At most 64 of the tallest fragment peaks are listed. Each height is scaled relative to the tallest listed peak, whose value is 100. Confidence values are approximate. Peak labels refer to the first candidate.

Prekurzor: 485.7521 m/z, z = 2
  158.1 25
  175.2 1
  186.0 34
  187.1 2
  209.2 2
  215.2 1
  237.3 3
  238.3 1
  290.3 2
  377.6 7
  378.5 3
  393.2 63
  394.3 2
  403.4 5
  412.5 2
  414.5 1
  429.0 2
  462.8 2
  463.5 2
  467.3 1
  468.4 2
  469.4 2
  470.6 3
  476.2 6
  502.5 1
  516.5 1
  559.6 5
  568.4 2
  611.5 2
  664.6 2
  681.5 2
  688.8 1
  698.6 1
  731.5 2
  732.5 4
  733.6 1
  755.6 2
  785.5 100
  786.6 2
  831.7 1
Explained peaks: 290.3: y2 +DR, 403.4: y3 +I, 559.6: y5 +GV, 785.5: y7 +PE, 393.2: y7^2, 429.0: y8^2 +A, 186.0: b2 +[+57.0215]-GA, 568.4: b6, 158.1: a2 or y1-NH3, 786.6: y7 isotope
First choice: [+57.0215]-GAPEGVIDR - fairly confident
PTMs: carbamidomethylation on the N-terminus | Elemental formula: C40H67N13O15 | Theoretical neutral mass: 969.4880 Da | Error: +1.7 ppm | Intensity explained: 79% | Backbone bonds with an ion: 5 of 8

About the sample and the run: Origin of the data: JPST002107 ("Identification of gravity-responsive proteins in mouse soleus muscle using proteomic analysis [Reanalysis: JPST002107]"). The sample was taken from Mus musculus. Sample details: strain: C57BL/6J; material: soleus muscle; treatment: spaceflight. The digestion used trypsin. Acquisition was done on LTQ Orbitrap Elite. The fragment scans are low resolution (about ±0.5 m/z).